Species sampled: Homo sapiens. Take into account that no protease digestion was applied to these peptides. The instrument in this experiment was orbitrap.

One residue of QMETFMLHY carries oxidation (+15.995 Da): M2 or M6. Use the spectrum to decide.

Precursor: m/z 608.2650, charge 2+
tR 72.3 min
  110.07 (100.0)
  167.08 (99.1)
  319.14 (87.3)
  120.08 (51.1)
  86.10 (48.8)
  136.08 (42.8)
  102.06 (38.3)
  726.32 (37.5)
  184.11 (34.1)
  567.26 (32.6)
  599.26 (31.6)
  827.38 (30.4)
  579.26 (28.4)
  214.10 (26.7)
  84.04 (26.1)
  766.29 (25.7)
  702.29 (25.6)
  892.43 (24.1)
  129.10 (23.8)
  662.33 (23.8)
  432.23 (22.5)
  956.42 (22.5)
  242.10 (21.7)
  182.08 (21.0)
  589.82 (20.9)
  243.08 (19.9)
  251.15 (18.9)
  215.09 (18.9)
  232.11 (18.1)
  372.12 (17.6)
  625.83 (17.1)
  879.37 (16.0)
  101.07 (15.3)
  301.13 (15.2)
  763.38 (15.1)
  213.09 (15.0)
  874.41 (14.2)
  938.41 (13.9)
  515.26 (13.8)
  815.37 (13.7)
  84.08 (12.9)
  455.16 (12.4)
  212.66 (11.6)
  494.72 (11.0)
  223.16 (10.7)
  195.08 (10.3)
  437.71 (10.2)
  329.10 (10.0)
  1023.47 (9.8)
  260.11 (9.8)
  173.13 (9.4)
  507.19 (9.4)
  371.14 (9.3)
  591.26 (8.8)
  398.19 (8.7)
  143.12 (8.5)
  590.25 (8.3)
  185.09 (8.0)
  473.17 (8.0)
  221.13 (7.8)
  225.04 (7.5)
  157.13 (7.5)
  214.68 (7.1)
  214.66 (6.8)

The modification is placed on M6, which gives QMETFM[Oxidation]LHY. y4 at 579.26, y5 at 726.32 and y6 at 827.38: consistent with M6, not with M2.

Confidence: 99%
Peak assignments: 182.08 -> y1; 319.14 -> y2; 432.23 -> y3; 579.26 -> y4; 726.32 -> y5; 827.38 -> y6; 956.42 -> y7; 260.11 -> b2; 301.13 -> y2-H2O; 515.26 -> y4-CH4SO; 662.33 -> y5-CH4SO; 763.38 -> y6-CH4SO; 938.41 -> y7-H2O; 242.10 -> b2-H2O; 243.08 -> b2-NH3; 371.14 -> b3-H2O; 372.12 -> b3-NH3; 473.17 -> b4-NH3; 766.29 -> b6-H2O; 879.37 -> b7-H2O; 101.07 -> a1; 232.11 -> a2; 599.26 -> p-H2O++; 223.16 -> int LH-CO; 251.15 -> int LH; 398.19 -> int M[Oxidation]LH; 84.04 -> immonium E-H2O; 86.10 -> immonium L/I; 102.06 -> immonium E; 110.07 -> immonium H; 120.08 -> immonium F; 136.08 -> immonium Y